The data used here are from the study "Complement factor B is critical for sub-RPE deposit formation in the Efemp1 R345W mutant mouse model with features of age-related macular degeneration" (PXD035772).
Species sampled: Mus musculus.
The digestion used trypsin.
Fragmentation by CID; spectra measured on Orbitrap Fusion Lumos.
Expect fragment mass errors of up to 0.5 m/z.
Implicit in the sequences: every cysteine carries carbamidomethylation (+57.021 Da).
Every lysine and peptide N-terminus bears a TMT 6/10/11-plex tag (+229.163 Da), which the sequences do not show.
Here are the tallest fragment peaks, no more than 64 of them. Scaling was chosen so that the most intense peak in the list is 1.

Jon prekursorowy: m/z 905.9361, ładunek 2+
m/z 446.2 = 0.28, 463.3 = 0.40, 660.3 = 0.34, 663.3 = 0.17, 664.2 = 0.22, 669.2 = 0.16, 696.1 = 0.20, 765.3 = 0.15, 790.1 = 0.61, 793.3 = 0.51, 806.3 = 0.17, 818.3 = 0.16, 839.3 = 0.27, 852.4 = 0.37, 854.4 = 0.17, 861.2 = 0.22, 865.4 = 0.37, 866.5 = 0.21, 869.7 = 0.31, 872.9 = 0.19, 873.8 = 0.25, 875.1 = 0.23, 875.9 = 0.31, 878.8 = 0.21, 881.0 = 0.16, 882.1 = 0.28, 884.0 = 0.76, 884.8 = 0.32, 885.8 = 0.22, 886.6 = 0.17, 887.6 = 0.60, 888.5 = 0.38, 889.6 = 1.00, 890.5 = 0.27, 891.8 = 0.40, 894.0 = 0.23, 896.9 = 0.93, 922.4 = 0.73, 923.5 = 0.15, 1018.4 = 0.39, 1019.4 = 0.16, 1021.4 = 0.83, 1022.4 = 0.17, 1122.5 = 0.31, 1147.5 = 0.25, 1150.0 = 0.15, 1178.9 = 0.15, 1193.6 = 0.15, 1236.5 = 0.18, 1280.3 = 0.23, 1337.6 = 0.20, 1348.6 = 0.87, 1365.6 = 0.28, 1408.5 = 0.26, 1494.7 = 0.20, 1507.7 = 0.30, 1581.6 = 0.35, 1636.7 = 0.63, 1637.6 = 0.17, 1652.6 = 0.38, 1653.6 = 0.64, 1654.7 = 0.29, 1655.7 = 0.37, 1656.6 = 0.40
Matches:
1) SEW[Dioxidation]EEVTNTAVER (confidence 90%)
Modifications: dioxidation on W3 | Molecular formula: C73[13C]4H120N19[15N]O30 | Share of listed intensity explained: 40% | Backbone bonds with an ion: 12 of 12 | Protein's organism: Mus musculus
Peak labels:
m/z 446.2: b2
m/z 664.2: b3
m/z 765.3: a4
m/z 793.3: b4
m/z 889.6: y8
m/z 890.5: y8+i
m/z 896.9: parent-H2O^2
m/z 922.4: b5
m/z 923.5: b5+i
m/z 1018.4: y9
m/z 1019.4: y9+i
m/z 1021.4: b6
m/z 1022.4: b6+i
m/z 1122.5: b7
m/z 1147.5: y10
m/z 1236.5: b8
m/z 1337.6: b9
m/z 1365.6: y11
m/z 1408.5: b10
m/z 1494.7: y12
m/z 1507.7: b11
m/z 1636.7: b12
m/z 1637.6: b12+i